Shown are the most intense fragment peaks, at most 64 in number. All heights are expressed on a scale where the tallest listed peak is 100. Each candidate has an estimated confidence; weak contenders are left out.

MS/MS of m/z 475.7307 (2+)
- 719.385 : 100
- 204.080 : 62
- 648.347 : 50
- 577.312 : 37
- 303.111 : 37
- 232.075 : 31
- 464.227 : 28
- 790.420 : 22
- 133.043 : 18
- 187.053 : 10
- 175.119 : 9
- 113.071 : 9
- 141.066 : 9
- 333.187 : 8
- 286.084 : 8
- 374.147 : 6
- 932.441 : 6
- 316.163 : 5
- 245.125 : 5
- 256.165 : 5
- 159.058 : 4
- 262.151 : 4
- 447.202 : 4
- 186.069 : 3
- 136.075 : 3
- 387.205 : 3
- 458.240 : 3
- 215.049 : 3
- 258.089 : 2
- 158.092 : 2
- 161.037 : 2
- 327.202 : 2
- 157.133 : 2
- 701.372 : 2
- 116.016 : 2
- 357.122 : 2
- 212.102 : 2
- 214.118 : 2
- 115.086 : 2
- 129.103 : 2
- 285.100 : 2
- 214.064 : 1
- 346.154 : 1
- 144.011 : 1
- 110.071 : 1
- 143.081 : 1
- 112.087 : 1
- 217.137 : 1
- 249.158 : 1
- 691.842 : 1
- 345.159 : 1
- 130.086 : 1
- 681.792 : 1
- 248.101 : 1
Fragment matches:
175.119: y1
262.151: y2
333.187: y3
464.227: y4
577.312: y5
648.347: y6
719.385: y7
790.420: y8
232.075: b2
303.111: b3
374.147: b4
158.092: y1-NH3
245.125: y2-NH3
316.163: y3-NH3
447.202: y4-NH3
701.372: y7-H2O
387.205: y8-NH3++
214.064: b2-H2O
285.100: b3-H2O
133.043: a1
204.080: a2
346.154: a4
115.086: internal AA-CO
143.081: internal AA
214.118: internal AAA
256.165: internal AAL
327.202: internal AAAL
112.087: immonium R-NH3
Shortlist: {"C[+57.0215]AAALMASR": 0.99}
Molecular formula: C37H67N13O12S2
Calculated mass: 949.4474 Da
Error: -0.5 ppm
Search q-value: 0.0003
Precursor neutral mass: 949.447 Da
Order not fixed by the main ion series: none

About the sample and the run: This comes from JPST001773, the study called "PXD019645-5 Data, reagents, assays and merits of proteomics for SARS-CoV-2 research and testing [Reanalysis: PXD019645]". Protease used: trypsin. MS instrument: Orbitrap Fusion Lumos.